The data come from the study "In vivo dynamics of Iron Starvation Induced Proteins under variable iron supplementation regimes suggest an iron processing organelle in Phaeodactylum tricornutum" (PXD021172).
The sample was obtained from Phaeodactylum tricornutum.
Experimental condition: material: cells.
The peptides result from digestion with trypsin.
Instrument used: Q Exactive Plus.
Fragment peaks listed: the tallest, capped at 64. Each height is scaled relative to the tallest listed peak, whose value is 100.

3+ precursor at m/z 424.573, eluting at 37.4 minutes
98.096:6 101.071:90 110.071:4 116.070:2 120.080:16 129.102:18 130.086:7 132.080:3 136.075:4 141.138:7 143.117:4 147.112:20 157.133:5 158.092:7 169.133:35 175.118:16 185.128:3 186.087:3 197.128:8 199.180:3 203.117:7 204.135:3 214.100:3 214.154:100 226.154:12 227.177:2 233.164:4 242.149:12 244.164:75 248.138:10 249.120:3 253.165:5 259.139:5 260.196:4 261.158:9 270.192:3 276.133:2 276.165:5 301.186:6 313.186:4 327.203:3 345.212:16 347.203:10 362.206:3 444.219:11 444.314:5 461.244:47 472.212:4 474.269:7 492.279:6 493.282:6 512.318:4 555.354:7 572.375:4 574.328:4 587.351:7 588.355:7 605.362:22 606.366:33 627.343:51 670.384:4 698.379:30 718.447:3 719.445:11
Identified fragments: y1 = 175.12; y2 = 276.17; y3 = 347.20; y4 = 461.24; y5 = 574.33; b2 = 270.19; b4 = 512.32; b5 = 627.34; b6 = 698.38; y1-17 = 158.09; y2-17 = 259.14; y4-17 = 444.22; b2-17 = 253.17; a6 = 670.38
Best hit: LRLEDAINATR
Assignment confidence: 99%
Other possibilities: none close
Modifications: none; Monoisotopic mass: 1270.6993 Da; Intensity explained: 24%; Cleavages seen: 8 of 10; Organism: Phaeodactylum tricornutum; Precursor neutral mass: 1270.697 Da; Order not fixed by the main ion series: L1-R2, L3-E4